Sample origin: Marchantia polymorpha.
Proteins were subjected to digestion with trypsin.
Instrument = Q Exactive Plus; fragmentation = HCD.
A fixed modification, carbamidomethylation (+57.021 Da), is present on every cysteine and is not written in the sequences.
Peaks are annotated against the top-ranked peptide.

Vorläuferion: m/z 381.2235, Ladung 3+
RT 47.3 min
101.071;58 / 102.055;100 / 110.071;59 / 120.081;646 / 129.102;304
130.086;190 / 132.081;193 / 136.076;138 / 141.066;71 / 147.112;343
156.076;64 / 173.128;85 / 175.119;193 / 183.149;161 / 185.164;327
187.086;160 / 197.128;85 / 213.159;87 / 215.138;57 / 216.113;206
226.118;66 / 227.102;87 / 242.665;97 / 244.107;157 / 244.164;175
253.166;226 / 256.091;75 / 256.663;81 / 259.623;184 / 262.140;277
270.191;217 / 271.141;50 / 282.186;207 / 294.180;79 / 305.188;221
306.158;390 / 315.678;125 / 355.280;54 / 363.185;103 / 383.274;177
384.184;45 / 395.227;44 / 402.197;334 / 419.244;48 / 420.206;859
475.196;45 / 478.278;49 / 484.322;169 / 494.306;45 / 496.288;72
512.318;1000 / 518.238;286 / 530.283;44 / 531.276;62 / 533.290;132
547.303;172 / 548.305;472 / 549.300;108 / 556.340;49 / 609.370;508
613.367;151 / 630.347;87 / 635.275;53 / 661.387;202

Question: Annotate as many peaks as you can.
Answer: 147.112: y1 +K, 262.140: y2 +D, 363.185: y3 +T, 420.206: y4 +G, 533.290: y5 +I, 630.347: y6 +P, 315.678: y6++, 270.191: b2 +LR, 383.274: b3 +L, 512.318: b4 +E, 256.663: b4++, 609.370: b5 +P, 305.188: b5++, 129.102: y1-H2O, 130.086: y1-NH3, 402.197: y4-H2O, 253.166: b2-NH3, 494.306: b4-H2O, 355.280: a3, 484.322: a4, 227.102: EP internal, 496.288: RLEP internal, 102.055: imm. E

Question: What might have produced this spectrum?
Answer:
1) LRLEPIGTDK [0.99]

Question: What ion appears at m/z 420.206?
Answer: What appears at m/z 420.206 is y4, namely the last 4 residues (GTDK), charge 1+.

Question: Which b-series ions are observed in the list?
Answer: b2, b3, b4 and b5.